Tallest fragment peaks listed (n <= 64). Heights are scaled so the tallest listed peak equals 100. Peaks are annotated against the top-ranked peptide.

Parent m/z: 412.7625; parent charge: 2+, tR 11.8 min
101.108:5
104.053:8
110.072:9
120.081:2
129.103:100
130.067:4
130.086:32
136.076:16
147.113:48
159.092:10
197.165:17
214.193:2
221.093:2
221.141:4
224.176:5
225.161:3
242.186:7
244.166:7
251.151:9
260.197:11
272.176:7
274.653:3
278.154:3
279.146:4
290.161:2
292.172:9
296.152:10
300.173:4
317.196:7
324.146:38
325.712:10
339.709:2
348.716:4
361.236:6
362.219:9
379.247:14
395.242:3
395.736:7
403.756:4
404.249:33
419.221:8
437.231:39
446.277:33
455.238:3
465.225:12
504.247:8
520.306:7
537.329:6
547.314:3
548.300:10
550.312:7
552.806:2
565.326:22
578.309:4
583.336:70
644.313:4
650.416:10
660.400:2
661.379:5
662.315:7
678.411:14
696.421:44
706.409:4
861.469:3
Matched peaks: a1 101.11 | y1-H2O 129.10 | y1-NH3 130.09 | y1 147.11 | a2 214.19 | b2-H2O 224.18 | b2-NH3 225.16 | b2 242.19 | y2 244.17 | y5^2 292.17 | b6^2 339.71 | y6^2 348.72 | precursor-H2O^2 403.76 | precursor-NH3^2 404.25 | y5-H2O 565.33 | y5 583.34 | a6 650.42 | b6-H2O 660.40 | b6-NH3 661.38 | b6 678.41 | y6 696.42
Rank 1: KLPEIPK
Confidence in the match: 0.65
Not ruled out: anything else (0.35)

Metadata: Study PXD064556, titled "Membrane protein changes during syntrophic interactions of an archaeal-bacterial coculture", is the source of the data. The study's record names Nitratidesulfovibrio vulgaris str. Hildenborough and Methanococcus maripaludis S2. Cleaved with trypsin. Instrument: Orbitrap Exploris 480; fragmentation: HCD.